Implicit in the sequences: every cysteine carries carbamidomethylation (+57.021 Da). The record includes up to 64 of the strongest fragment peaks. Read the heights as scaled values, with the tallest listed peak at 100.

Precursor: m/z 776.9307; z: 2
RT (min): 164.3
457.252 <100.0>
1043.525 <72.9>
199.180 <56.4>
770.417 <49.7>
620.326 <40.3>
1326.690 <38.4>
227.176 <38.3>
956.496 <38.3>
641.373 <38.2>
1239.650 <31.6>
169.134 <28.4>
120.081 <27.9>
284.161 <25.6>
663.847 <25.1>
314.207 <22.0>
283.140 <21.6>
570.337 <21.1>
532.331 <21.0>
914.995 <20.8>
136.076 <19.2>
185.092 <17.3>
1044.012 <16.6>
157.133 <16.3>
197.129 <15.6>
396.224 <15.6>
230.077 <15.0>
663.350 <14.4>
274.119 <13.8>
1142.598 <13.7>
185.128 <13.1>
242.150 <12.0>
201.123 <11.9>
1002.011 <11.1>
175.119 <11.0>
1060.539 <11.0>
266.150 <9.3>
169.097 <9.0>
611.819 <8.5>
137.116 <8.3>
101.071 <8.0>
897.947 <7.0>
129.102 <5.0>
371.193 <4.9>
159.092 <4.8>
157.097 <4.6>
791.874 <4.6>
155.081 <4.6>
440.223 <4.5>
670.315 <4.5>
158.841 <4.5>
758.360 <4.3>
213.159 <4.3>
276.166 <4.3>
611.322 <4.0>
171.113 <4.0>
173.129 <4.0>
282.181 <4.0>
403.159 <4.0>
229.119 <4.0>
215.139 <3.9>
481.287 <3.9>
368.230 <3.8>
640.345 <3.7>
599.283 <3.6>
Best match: LISPVSWEAIPNAR
Confidence: very strong
Modifications: none; Chemical formula: C71H113N19O20; Explained intensity: 76%; Bonds covered: 10 of 13; Source protein: Cleavage and polyadenylation specificity factor subunit 1 (CPSF1, Q10570); Organism: Homo sapiens; Observed mass: 1551.847 Da; Residues the ladder does not order: P11-A13
Fragment annotation: 457.25 y(4); 1043.53 y(9); 199.18 a(2); 770.42 y(7); 620.33 y(11)^2; 1326.69 y(12); 227.18 b(2); 956.50 y(8); 641.37 y(6); 1239.65 y(11); 169.13 int PV-CO; 284.16 int SPV; 663.85 y(12)^2; 314.21 b(3); 283.14 int PNA; 570.34 y(5); 185.09 int SP; 157.13 int AI-CO; 197.13 int PV; 396.22 int AIPN; 274.12 int SW; 1142.60 y(10); 185.13 int AI; 201.12 int IS; 175.12 y(1); 266.15 int SPV-H2O; 611.82 y(11)-NH3^2; 371.19 int SPVS; 159.09 immonium W; 157.10 int SP-CO; 440.22 y(4)-NH3; 611.32 y(11)-H2O^2; 173.13 int IS-CO; 282.18 int AIP; 403.16 int SWE; 599.28 int PVSWE

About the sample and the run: The sample was sourced from Homo sapiens. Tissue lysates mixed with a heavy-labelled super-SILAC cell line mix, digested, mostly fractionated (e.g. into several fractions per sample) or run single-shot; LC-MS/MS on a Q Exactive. The technique used to fragment the peptides was HCD.